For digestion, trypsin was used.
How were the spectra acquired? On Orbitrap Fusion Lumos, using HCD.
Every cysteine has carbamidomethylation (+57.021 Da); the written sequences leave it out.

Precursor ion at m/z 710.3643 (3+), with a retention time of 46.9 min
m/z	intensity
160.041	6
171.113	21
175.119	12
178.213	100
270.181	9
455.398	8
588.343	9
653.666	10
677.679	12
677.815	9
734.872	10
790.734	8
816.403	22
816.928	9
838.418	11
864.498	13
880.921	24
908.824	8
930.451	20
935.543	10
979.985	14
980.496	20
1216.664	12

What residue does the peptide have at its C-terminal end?
It is arginine (R).

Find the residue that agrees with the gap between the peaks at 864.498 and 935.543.
Taking the difference yields 71.045, in agreement with alanine (A), residue mass 71.037.

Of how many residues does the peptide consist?
Residue count: 19.

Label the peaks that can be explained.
{"y1": 175.119, "y5": 588.343, "y7": 864.498, "y8": 935.543, "y11": 1216.664, "y13 2+": 734.872, "y14 2+": 816.403, "y15 2+": 880.921, "y16 2+": 930.451, "y17 2+": 979.985, "y17 3+": 653.666, "b2": 171.113, "b3": 270.181}

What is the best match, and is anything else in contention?
VAVVEYHDGSHAYIGLKDR (99%)